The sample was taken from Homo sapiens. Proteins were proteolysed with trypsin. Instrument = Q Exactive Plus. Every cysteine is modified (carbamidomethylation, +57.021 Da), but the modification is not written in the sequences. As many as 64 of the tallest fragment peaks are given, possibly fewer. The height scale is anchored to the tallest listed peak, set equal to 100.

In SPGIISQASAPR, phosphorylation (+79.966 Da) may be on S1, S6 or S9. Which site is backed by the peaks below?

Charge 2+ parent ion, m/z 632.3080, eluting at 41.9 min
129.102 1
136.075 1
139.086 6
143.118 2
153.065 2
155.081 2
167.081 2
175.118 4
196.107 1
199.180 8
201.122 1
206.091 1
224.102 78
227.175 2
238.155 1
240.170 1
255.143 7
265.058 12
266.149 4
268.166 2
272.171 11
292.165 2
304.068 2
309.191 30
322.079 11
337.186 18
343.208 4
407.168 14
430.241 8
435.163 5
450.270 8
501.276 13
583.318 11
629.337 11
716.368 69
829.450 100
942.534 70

The answer is S1, corresponding to S[Phospho]PGIISQASAPR. S1 accounts for y7 at 716.368, y8 at 829.450 and y9 at 942.534, which S6 cannot do. Take y7 at 716.368, y8 at 829.450 and y9 at 942.534: this evidence fits S1 and not S9.

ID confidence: 99%
Interpreted peaks: 155.081 is PG internal | 167.081 is b2-H3PO4 | 175.118 is y1 | 199.180 is II-CO internal | 201.122 is IS internal | 224.102 is b3-H3PO4 | 227.175 is II internal | 255.143 is y2-NH3 | 265.058 is b2 | 268.166 is PGI internal | 272.171 is y2 | 304.068 is b3-H2O | 322.079 is b3 | 337.186 is b4-H3PO4 | 343.208 is y3 | 407.168 is a4 | 430.241 is y4 | 435.163 is b4 | 450.270 is b5-H3PO4 | 501.276 is y5 | 583.318 is p-H3PO4^2 | 629.337 is y6 | 716.368 is y7 | 829.450 is y8 | 942.534 is y9